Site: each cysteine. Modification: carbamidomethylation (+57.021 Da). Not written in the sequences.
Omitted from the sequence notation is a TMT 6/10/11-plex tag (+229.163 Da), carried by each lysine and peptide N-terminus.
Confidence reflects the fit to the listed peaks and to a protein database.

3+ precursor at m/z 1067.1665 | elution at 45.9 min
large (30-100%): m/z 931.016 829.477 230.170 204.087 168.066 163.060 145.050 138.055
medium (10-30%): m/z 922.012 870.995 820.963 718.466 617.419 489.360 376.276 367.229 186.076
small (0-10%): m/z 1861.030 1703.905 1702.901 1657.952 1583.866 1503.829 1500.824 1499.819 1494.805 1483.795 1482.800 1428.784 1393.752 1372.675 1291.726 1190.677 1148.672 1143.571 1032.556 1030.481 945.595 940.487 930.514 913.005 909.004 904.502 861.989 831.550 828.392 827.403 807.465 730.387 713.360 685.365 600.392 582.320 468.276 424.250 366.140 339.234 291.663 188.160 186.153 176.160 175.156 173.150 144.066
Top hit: HTNMN(+1540.53)LTQLK picked at isotope +1, 0.90
Mods: an N-glycan of composition HexNAc2Hex7 on N5; Elemental formula: C124[13C]8H222N20[15N]2O65S; Theoretical neutral mass: 3197.4672 Da; Intensity explained: 72%; Bonds covered: 9 of 9; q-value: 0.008; Taxon: Homo sapiens
What each peak is:
ion	m/z
ox HexNAc fragment	138.06
ox HexNAc fragment	144.07
ox HexNAc-2H2O	168.07
ox HexNAc-H2O	186.08
ox HexNAc	204.09
intact tag	230.17
b3^2+	291.66
a1	339.23
ox HexHexNAc	366.14
b1	367.23
y1	376.28
b2	468.28
y2	489.36
b3	582.32
y3-NH3	600.39
y3	617.42
a4	685.37
b4	713.36
y4	718.47
b5	827.40
Y0^2+	829.48
y5	831.55
Y1^2+	931.02
b6	940.49
y6	945.60
Y2^2+	1032.56
y8	1190.68
y9	1291.73
Y0	1657.95
Y1	1861.03

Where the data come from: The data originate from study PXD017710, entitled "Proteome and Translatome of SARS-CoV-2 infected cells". The sample analysed here came from Homo sapiens. For digestion, trypsin was used. The instrument was Q Exactive HF, and the fragmentation method was HCD.